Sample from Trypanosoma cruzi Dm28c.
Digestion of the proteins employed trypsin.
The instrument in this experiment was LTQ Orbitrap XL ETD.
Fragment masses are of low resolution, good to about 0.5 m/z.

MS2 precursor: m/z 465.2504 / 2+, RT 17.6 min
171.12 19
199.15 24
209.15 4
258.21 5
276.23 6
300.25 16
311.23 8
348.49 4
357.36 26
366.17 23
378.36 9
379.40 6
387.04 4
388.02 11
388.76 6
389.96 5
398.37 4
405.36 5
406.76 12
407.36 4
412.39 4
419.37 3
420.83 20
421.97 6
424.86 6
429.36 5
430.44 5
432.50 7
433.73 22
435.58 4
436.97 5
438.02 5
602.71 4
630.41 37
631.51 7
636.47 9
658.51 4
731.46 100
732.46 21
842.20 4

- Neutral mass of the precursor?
  Neutral mass: 928.486 Da; formula: (m/z − 1.00728) × 2.

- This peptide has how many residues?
  The peptide is 8 residues long.

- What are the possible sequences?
  VVTPQEEK
Reliability: 0.98

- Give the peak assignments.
  171.12 [a_2], 199.15 [b_2], 276.23 [y_2], 300.25 [b_3], 357.36 [y_6-H2O 2+], 366.17 [y_6 2+], 405.36 [y_3], 406.76 [y_7-H2O 2+], 630.41 [y_5], 631.51 [y_5 13C], 636.47 [b_6-H2O], 731.46 [y_6], 732.46 [y_6 13C]

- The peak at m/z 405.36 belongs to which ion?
  m/z 405.36 corresponds to y_3, i.e. the last 3 residues (EEK), charge 1+.

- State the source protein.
  Nucleosome assembly protein-like protein (TCDM_03108, V5BUC1), residues 152 to 159.

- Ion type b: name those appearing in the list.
  b2 and b3.